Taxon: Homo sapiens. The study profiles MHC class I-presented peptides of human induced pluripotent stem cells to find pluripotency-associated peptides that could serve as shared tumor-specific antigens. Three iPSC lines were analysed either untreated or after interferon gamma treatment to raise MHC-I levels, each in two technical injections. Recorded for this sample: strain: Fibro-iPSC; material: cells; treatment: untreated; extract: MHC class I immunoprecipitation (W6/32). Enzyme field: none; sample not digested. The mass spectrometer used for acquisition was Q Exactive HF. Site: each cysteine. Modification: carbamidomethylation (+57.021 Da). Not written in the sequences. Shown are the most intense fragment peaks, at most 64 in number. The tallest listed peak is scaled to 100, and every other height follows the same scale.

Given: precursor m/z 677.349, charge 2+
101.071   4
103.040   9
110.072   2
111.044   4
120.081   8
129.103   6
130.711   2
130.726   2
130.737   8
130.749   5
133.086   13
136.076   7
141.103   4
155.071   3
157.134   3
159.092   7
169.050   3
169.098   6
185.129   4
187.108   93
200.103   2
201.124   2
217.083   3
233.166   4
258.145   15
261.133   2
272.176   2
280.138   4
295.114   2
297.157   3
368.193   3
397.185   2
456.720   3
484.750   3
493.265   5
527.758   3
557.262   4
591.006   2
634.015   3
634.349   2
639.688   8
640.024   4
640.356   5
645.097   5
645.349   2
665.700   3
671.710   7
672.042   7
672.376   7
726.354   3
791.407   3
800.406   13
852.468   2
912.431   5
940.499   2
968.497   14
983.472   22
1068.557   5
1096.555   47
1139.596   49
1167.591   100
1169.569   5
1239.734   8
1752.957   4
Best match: IAWGRESPAQAPA 0.99
Theoretical neutral mass: 1352.6837 Da; Explained intensity: 64%; From protein: DDRGK domain-containing protein 1 (DDRGK1, Q96HY6); Species: Homo sapiens; Observed mass: 1352.683 Da; Order not shown by the fragments: I1-A2, W3-S7, P8-A9, P12-A13
Annotation: 187.108 -> y2, 258.145 -> y3, 1169.569 -> y11, 185.129 -> b2, 800.406 -> b7, 968.497 -> b9, 484.750 -> b9 2+, 1096.555 -> b10, 1167.591 -> b11, 169.098 -> y2-H2O, 368.193 -> y4-H2O, 157.134 -> a2, 940.499 -> a9, 1068.557 -> a10, 1139.596 -> a11, 200.103 -> AQ internal, 217.083 -> ES internal, 297.157 -> PAQ internal, 101.071 -> Q immonium, 159.092 -> W immonium